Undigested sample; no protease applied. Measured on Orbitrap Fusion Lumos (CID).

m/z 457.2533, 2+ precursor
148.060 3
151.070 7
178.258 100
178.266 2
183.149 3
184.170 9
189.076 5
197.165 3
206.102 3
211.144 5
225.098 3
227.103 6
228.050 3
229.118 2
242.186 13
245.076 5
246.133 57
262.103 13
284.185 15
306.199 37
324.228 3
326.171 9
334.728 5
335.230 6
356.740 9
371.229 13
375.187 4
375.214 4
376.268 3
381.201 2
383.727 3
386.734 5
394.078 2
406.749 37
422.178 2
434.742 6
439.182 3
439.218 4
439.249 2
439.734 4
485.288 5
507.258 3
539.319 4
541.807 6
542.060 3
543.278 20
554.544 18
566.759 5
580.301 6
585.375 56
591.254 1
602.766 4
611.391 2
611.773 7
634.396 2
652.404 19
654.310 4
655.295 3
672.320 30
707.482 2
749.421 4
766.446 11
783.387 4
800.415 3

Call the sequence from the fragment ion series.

The precursor appears at m/z 457.2533 with charge 2+; its neutral mass is 912.492 Da.

The y ladder begins at 19.018 (water plus a proton) and is read from the C-terminus:
y1 148.060: +129.042 = E
y2 262.103: +114.043 = N
y3 375.187: +113.084 = L/I
y5 543.278: +168.091 = possibly A + P
y6 672.320: +129.042 = E
y7 800.415: +128.095 = K
Between the last y ion and the whole peptide (MH+): 113.08 = L/I

From the N-terminus, the b series, with one proton (1.007) as its origin:
b2 242.186: +241.179 = possibly K + L/I
b3 371.229: +129.043 = E
b5 539.319: +168.090 = possibly A + P
b6 652.404: +113.085 = L/I
b7 766.446: +114.042 = N
From the final b ion to the full peptide (MH+, water subtracted): 129.04 = E

Combined: LKE[gap 168.090]LNE. These steps give only the mass of each gap. L = Leu or Ile.

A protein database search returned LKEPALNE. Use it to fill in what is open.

PA weighs 168.090, for the gap of 168.090.
Peptide mass: 912.492 Da (calculated).

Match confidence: near certain
Fragment ions: 148.060 = y1; 242.186 = b2; 245.076 = y2-NH3; 262.103 = y2; 371.229 = b3; 375.187 = y3; 375.214 = b7-NH3 2+; 383.727 = b7 2+; 539.319 = b5; 543.278 = y5; 634.396 = b6-H2O; 652.404 = b6; 654.310 = y6-H2O; 655.295 = y6-NH3; 672.320 = y6; 749.421 = b7-NH3; 766.446 = b7; 783.387 = y7-NH3; 800.415 = y7